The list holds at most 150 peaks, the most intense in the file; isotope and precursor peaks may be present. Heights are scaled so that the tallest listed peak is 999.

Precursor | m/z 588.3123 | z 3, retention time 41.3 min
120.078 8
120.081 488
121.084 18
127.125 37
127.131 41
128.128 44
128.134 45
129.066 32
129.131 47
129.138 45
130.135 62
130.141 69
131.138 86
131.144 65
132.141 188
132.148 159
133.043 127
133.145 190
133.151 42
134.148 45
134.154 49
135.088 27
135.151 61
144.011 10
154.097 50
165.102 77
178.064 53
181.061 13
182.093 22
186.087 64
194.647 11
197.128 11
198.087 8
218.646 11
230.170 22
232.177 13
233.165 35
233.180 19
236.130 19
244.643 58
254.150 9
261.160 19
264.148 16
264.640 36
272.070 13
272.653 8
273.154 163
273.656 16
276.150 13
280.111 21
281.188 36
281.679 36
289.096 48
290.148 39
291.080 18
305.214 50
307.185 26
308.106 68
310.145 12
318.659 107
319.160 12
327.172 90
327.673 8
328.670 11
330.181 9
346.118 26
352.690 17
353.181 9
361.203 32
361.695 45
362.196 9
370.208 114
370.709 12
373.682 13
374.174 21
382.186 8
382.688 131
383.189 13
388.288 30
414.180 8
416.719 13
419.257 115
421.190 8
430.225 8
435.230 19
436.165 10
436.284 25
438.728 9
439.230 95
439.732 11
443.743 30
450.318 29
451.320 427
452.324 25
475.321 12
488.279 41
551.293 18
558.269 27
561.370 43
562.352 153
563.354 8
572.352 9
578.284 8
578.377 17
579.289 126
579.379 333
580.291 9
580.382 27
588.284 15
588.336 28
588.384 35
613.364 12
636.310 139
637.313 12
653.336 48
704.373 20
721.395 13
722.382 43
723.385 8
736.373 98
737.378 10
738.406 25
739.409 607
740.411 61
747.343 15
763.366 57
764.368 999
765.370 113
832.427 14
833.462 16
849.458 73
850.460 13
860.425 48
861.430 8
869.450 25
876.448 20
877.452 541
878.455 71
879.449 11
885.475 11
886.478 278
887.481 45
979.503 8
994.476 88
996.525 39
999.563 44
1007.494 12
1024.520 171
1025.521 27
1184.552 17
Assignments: [(451.320, "y1+ +K(+304.21)"), (579.379, "y2+ +Q"), (739.409, "y3+ +C(+57.02)"), (370.208, "y3++"), (886.478, "y4+ +F"), (443.743, "y4++"), (999.563, "y5+ +L"), (419.257, "b1+ +(+304.21)-N"), (579.289, "b2+ +C(+57.02)"), (636.310, "b3+ +G"), (764.368, "b4+ +Q"), (877.452, "b5+ +L"), (1024.520, "b6+ +F"), (1184.552, "b7+ +C(+57.02)"), (561.370, "y2-H2O+"), (562.352, "y2-NH3+"), (281.679, "y2-NH3++"), (721.395, "y3-H2O+"), (722.382, "y3-NH3+"), (361.695, "y3-NH3++"), (869.450, "y4-NH3+"), (435.230, "y4-NH3++"), (747.343, "b4-NH3+"), (860.425, "b5-NH3+"), (1007.494, "b6-NH3+"), (551.293, "a2+"), (736.373, "a4+"), (849.458, "a5+"), (996.525, "a6+"), (186.087, "internal GQ"), (233.165, "internal LF-CO"), (261.160, "internal LF"), (280.111, "internal FC(+57.02)-CO"), (289.096, "internal C(+57.02)Q"), (308.106, "internal FC(+57.02)"), (346.118, "internal C(+57.02)GQ"), (421.190, "internal LFC(+57.02)"), (436.165, "internal FC(+57.02)Q"), (120.081, "Imm-F"), (133.043, "Imm-C(cam)"), (305.214, "cleaved tag"), (127.125, "reporter ion"), (127.131, "reporter ion"), (128.128, "reporter ion"), (128.134, "reporter ion"), (129.131, "reporter ion"), (129.138, "reporter ion"), (130.135, "reporter ion"), (130.141, "reporter ion"), (131.138, "reporter ion"), (131.144, "reporter ion"), (132.141, "reporter ion"), (132.148, "reporter ion"), (133.145, "reporter ion"), (133.151, "reporter ion"), (134.148, "reporter ion"), (134.154, "reporter ion"), (135.151, "reporter ion"), (121.084, "Imm-F M+1"), (362.196, "y3-NH3++ M+1"), (370.709, "y3++ M+1"), (452.324, "y1+ M+1"), (563.354, "y2-NH3+ M+1"), (580.291, "b2+ M+1"), (580.382, "y2+ M+1"), (637.313, "b3+ M+1"), (723.385, "y3-NH3+ M+1"), (737.378, "a4+ M+1"), (740.411, "y3+ M+1"), (765.370, "b4+ M+1"), (850.460, "a5+ M+1"), (861.430, "b5-NH3+ M+1"), (878.455, "b5+ M+1"), (887.481, "y4+ M+1"), (1025.521, "b6+ M+1")]
Proposed peptides: {"(+304.21)-NC(+57.02)GQLFC(+57.02)QK(+304.21)": 0.99}
Modified residues: a TMTpro tag on the N-terminus, carbamidomethylation on C2, carbamidomethylation on C7 and a TMTpro tag on K9; Theoretical neutral mass: 1761.9151 Da; Explained intensity: 78%; From protein: WD repeat and FYVE domain-containing protein 3 (Wdfy3, Q6VNB8); Species: Mus musculus; Precursor neutral mass: 1761.915 Da; Stretches of unproven order: none

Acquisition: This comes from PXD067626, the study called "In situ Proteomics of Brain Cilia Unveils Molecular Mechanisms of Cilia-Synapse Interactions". This one is from Mus musculus. The sample: extract: streptavidin-enriched biotinylated proteins; fraction: fraction 9. The peptides result from digestion with trypsin. Dissociation method: HCD.